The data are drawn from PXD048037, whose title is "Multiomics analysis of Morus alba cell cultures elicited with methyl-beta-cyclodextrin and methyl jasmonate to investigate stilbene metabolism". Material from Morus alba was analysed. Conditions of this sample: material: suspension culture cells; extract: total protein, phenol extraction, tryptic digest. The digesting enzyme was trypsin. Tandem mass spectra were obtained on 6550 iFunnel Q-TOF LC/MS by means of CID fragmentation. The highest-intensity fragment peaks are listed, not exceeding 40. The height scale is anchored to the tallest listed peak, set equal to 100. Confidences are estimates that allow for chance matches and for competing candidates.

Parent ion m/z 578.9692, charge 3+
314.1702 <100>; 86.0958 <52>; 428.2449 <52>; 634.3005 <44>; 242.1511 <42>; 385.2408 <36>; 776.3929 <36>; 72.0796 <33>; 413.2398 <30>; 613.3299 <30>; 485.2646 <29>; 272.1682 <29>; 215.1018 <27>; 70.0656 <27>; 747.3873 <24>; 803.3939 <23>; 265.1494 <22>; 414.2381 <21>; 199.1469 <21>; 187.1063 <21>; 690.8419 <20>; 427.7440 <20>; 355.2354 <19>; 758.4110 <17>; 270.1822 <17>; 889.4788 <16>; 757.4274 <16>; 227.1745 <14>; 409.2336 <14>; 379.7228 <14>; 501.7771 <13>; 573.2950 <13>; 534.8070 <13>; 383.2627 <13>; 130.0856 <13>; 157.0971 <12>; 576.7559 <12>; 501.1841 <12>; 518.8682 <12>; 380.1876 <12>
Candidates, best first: {"IQLIPQHLQEGDESK": "60%", "none of these": "40%"}
Peak labels:
86.0958: immonium L/I
634.3005: y11²⁺
242.1511: b2
70.0656: immonium P
747.3873: y13²⁺
690.8419: y12²⁺
355.2354: b3
573.2950: parent-NH3³⁺
130.0856: y1-NH3